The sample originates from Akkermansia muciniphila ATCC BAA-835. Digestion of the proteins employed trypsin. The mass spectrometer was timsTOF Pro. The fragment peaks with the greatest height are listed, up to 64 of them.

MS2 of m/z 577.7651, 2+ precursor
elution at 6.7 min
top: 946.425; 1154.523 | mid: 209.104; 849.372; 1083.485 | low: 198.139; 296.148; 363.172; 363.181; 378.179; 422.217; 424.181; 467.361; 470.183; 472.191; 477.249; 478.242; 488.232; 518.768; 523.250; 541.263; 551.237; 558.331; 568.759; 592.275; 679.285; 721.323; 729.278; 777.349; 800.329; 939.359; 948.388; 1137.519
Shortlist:
1. AHPGAEDVC[Carbamidomethyl]AK, 99%
Molecular formula: C47H75N15O17S; Precursor error: -2.6 ppm; Share of listed intensity explained: 87%; Source protein: Multifunctional fusion protein (murB, B2UPW2); Residues: 226-236; Organism: Akkermansia muciniphila; Precursor neutral mass: 1153.516 Da; Order not fixed by the main ion series: C9-K11
Ion assignments:
precursor: 1154.523
y9: 946.425
y8: 849.372
b2: 209.104
y10: 1083.485
y4: 477.249
y5: 592.275
y3: 378.179
precursor-H2O++: 568.759
y6: 721.323
b8: 777.349
b4: 363.181